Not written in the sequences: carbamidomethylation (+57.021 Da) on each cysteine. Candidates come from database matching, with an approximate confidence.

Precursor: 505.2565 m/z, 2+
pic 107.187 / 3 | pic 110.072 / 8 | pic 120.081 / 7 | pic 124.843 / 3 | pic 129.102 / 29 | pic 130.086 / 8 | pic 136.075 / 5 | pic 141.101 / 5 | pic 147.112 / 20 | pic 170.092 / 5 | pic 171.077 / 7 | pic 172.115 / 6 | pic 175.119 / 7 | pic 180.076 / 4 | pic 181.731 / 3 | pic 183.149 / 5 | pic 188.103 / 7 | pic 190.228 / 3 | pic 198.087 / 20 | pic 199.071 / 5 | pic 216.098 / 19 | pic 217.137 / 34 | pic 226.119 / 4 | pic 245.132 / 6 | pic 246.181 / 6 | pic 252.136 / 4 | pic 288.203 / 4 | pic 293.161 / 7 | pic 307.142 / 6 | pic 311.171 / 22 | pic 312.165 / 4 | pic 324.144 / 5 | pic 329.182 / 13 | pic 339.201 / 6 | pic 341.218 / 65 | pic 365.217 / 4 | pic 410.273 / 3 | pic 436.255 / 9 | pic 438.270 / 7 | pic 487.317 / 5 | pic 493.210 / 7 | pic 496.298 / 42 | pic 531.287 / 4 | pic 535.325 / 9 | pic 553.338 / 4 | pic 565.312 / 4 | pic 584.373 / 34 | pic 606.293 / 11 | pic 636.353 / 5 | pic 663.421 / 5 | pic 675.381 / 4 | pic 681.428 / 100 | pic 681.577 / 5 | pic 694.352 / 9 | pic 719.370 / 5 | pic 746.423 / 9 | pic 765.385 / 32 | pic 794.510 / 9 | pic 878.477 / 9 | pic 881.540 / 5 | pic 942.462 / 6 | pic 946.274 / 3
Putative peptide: MLAENLYR (confidence 90%)
Molecular formula: C44H72N12O13S
Cleavages seen: 5 of 7
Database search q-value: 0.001
Observed mass: 1008.498 Da
Stretches of unproven order: N5-Y7
Ion assignments:
136.075: Imm-Y
175.119: y1+
217.137: a2+
245.132: b2+
565.312: y4+
694.352: y5+
765.385: y6+
878.477: y7+
Likely interfering peptide: QSLPPGLAVK [z=2] - y1+ 147.112, b2+ 216.098, y2+ 246.181, b3+ 329.182, y6+ 584.373, y7+ 681.428, y8+ 794.510

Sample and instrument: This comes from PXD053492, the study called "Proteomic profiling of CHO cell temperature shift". The sample material stems from Cricetulus griseus. The sample: strain: CHO-K1 (monoclonal antibody producing); material: cells; medium: SFM-II; treatment: temperature shift to 31 °C. Proteolysis: trypsin. The mass spectrometer used was Orbitrap Eclipse, with HCD as the fragmentation method.